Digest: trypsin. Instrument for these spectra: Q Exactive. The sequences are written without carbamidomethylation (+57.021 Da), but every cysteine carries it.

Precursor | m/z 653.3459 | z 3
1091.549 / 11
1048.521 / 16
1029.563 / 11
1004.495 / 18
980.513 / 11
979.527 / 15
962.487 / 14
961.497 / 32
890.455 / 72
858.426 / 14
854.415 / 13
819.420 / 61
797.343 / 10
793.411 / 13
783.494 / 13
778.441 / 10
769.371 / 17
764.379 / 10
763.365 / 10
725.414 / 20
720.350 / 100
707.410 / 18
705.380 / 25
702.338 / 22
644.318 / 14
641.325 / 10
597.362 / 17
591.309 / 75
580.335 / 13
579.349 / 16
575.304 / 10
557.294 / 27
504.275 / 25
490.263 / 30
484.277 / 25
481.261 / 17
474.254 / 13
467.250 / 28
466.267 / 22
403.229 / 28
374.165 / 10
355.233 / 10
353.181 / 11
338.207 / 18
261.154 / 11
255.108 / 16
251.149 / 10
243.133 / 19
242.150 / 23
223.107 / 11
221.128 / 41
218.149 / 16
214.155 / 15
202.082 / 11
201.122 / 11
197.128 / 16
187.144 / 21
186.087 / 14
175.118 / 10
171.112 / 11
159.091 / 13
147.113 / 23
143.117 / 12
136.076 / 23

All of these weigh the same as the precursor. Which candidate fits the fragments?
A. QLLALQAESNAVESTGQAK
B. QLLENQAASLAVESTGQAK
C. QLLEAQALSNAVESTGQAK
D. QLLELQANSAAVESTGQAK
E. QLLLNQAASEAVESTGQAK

D
b and y ions matched to peaks: 12 for A, 11 for B, 13 for C, 15 for D and 10 for E.

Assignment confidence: 0.99
Labelled peaks:
y7	720.35
y6	591.31
y9	890.46
y8	819.42
y10	961.50
b4-NH3	467.25
y4	403.23
y5	504.28
b4	484.28
y1	147.11
b2	242.15
b4-H2O	466.27
y7-H2O	702.34
b6	725.41
int. LE	243.13
b3-NH3	338.21
b6-H2O	707.41
b5	597.36
b5-H2O	579.35
y2	218.15
y11	1048.52
a2	214.16
b9-H2O	979.53
int. AN	186.09
b5-NH3	580.34
int. AV-CO	143.12
b9-NH3	980.51
int. AV	171.11
int. NS	202.08
y2-NH3	201.12
b3	355.23
b7-H2O	778.44
int. STGQ	374.17